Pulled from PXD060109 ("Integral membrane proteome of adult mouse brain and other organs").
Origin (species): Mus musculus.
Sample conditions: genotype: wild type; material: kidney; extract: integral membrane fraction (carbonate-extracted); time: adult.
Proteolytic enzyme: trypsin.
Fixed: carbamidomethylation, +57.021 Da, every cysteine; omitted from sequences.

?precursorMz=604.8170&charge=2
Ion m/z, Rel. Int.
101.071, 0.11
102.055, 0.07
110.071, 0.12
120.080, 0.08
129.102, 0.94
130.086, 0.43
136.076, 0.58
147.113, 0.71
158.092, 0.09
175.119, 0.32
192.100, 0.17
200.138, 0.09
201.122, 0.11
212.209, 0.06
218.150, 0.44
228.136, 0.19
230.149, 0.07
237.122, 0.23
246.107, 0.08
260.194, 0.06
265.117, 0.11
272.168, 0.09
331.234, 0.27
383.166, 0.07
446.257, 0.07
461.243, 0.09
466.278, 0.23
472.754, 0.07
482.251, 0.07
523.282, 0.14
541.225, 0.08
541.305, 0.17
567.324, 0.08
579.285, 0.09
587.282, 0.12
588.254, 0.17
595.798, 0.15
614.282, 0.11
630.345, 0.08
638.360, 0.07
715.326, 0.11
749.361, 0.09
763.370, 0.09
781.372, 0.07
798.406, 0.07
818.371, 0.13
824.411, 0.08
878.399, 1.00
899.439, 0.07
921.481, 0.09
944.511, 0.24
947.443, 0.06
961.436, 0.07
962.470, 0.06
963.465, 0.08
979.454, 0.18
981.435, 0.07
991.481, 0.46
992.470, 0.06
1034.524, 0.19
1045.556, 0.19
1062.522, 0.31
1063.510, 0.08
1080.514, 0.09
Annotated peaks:
ion	m/z
y1-H2O	129.10
y1-NH3	130.09
immonium Y	136.08
y1	147.11
y2-H2O	200.14
y2-NH3	201.12
y2	218.15
a2	237.12
b2	265.12
y3	331.23
y4	446.26
y9++	472.75
y10++	523.28
b5	579.29
y6	630.35
b7	763.37
b8	878.40
y9	944.51
b9	991.48
a10	1034.52
y10	1045.56
b10	1062.52
Sequences that fit:
#1 YTGTRPSN[Deamidated]LAK [99%]
Mods: deamidation on N8; Theoretical neutral mass: 1207.6197 Da; Cleavages seen: 7 of 10; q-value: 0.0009; Observed mass: 1207.619 Da